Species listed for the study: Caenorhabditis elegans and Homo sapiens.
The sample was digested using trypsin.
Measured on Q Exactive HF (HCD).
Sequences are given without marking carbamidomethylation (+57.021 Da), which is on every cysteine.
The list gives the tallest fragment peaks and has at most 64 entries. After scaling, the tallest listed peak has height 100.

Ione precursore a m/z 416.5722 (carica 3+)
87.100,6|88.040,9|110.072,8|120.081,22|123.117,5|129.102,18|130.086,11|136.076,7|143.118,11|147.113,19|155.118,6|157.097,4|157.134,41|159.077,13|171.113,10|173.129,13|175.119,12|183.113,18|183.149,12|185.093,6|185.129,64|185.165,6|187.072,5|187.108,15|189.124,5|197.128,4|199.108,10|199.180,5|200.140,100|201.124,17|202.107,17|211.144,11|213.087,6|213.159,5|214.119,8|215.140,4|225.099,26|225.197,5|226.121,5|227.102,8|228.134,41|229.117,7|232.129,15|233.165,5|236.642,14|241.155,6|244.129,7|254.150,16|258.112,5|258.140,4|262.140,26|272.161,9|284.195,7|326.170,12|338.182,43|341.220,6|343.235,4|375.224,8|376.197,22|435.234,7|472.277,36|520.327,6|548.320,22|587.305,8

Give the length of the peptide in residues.
11 residues in total.

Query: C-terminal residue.
Lysine, written K.

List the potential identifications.
  SHLPLIDPLDK [almost certain, 99%]

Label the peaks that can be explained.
{"88.040": "imm(D)", "110.072": "imm(H)", "129.102": "y1-18", "130.086": "y1-17", "147.113": "y1", "225.099": "b2", "236.642": "y4^2", "244.129": "y2-18", "262.140": "y2", "326.170": "int(IDP)", "338.182": "b3", "375.224": "y3", "435.234": "b4", "472.277": "y4", "520.327": "a5", "548.320": "b5", "587.305": "y5"}

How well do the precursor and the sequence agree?
Calculation gives m/z 416.5713, hence an error of +2.1 ppm.

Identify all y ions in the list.
y1, y2, y3, y4 and y5.